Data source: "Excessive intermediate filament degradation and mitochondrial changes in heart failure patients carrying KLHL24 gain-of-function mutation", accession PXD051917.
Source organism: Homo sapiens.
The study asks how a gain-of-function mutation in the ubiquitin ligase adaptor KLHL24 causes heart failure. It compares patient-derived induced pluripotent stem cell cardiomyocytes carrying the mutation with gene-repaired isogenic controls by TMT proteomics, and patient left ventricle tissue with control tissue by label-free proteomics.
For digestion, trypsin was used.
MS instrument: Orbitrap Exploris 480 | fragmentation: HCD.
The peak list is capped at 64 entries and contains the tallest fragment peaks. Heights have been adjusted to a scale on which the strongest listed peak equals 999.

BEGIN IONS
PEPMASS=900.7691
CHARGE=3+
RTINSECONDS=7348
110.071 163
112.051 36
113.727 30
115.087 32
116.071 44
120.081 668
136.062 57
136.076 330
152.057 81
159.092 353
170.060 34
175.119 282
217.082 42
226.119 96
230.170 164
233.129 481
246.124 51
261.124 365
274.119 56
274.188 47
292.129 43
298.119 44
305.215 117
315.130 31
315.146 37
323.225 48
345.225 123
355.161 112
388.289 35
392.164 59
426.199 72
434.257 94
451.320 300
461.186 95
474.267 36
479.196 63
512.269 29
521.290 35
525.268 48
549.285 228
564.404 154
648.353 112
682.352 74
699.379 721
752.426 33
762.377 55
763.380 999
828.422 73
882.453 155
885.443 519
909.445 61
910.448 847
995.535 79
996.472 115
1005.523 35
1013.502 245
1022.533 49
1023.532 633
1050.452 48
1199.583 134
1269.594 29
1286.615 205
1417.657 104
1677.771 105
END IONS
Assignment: [TMTpro]-EDVDFLPYMSWQGEPQEAVR (firm, 99%)
Theoretical neutral mass: 2699.2862 Da | Precursor error: -0.3 ppm | Intensity explained: 84% | Protein: Protein mono-ADP-ribosyltransferase PARP4 (PARP4, Q9UKK3) | Residues whose order the peaks leave open: P7-Y8, P15-Q16
Peaks accounted for: 175.119 [y1] | 274.188 [y2] | 345.225 [y3] | 474.267 [y4] | 699.379 [y6] | 828.422 [y7] | 885.443 [y8] | 1013.502 [y9] | 1199.583 [y10] | 1286.615 [y11] | 1417.657 [y12] | 1677.771 [y14] | 434.257 [b1] | 549.285 [b2] | 648.353 [b3] | 763.380 [b4] | 910.448 [b5] | 1023.532 [b6] | 682.352 [y6-NH3] | 996.472 [y9-NH3] | 1269.594 [y11-NH3] | 1005.523 [b6-H2O] | 521.290 [a2] | 882.453 [a5] | 995.535 [a6] | 226.119 [int. PQ] | 233.129 [int. PY-CO] | 246.124 [int. SW-CO] | 261.124 [int. PY] | 274.119 [int. SW] | 315.130 [int. QGE] | 315.146 [int. WQ] | 355.161 [int. EPQ] | 392.164 [int. PYM] | 426.199 [int. PQEA] | 479.196 [int. PYMS] | 525.268 [int. PQEAV] | 120.081 [imm. F] | 136.076 [imm. Y] | 159.092 [imm. W] | 305.215 [intact tag]